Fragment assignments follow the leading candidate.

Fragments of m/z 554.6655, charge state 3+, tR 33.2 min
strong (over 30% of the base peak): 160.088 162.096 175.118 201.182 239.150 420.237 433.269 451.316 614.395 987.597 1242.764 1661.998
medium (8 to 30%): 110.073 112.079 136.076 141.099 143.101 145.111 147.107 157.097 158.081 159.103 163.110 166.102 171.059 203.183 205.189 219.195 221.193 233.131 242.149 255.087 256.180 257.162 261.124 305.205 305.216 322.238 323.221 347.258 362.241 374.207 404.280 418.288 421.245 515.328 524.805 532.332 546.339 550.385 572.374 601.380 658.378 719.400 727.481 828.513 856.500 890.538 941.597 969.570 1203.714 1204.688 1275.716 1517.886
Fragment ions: {"imm Y": 136.08, "y1+": 175.12, "GAI internal": 242.15, "y2-NH3+": 257.16, "PYI internal": 374.21, "b1+": 420.24, "y5+": 515.33, "b6++": 524.81, "y6+": 614.40, "b3-NH3+": 658.38, "y7+": 727.48, "y8+": 890.54, "y9+": 987.60, "b8+": 1204.69, "y11+": 1242.76, "b9+": 1275.72, "p+": 1662.00}
Top hit: [+304.2054]-DVRPYIVGAIVR (99%)
Modified residues: an iTRAQ 8-plex tag on the N-terminus
Monoisotopic mass: 1660.9931 Da
Precursor error: -11.1 ppm
Share of listed intensity explained: 39%
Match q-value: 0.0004
Protein's organism: Mus musculus
Order taken from the database: V2-R3, I10-V11

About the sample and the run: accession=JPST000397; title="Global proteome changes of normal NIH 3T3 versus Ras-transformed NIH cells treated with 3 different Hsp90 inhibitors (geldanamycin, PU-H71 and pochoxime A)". The analysed material came from Mus musculus. Recorded for this sample: material: cultured fibroblast cells; time: 24 h treatment; medium: DMEM with 10% fetal bovine serum; mixed in run: normal NIH-3T3 and Ras-transformed NIH-3T3 cells treated with vehicle (DMSO), geldanamycin, PU-H71 or pochoxime A. Proteolysis was carried out with trypsin. MS/MS acquired on TripleTOF 5600.